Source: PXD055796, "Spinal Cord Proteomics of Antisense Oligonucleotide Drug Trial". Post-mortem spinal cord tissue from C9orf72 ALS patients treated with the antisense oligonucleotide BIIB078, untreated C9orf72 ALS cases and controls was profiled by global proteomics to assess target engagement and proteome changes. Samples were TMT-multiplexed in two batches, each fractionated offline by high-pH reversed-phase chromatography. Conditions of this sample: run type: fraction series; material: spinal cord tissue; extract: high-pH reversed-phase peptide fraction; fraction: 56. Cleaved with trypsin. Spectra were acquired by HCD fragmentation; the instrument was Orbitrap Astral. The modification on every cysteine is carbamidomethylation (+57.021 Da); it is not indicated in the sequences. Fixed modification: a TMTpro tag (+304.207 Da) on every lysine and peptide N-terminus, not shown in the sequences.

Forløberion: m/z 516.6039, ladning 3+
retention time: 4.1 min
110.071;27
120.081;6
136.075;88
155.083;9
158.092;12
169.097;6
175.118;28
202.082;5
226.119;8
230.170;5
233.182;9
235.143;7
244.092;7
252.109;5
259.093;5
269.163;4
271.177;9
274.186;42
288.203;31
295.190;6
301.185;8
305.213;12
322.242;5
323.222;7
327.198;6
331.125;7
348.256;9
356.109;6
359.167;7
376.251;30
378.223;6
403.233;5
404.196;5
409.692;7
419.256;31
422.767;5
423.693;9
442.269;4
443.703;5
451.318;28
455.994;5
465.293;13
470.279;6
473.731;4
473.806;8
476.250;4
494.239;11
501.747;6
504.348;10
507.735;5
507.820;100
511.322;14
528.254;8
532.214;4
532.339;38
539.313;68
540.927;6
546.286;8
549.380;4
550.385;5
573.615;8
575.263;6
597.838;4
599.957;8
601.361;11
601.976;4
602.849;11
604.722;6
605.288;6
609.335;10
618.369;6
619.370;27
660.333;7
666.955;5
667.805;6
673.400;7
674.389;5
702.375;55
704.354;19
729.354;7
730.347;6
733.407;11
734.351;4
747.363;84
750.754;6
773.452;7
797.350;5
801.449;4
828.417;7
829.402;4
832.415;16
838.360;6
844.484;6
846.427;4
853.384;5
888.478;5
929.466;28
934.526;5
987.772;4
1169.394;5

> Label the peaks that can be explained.
175.118,y1 +R
288.203,y2 +L
546.286,y4 +EE
660.333,y5 +N
747.363,y6 +S
846.427,y7 +V
376.251,b1 +A
539.313,b2 +Y
702.375,b3 +Y
801.449,b4 +V
888.478,b5 +S
158.092,y1-17
271.177,y2-17
729.354,y6-18
828.417,y7-18
829.402,y7-17
348.256,a1
511.322,a2
674.389,a3
773.452,a4
331.125,internal-SNE
136.075,Y immonium
305.213,whole tag

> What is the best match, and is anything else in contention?
* AYYVSNEELR | very strong, 99%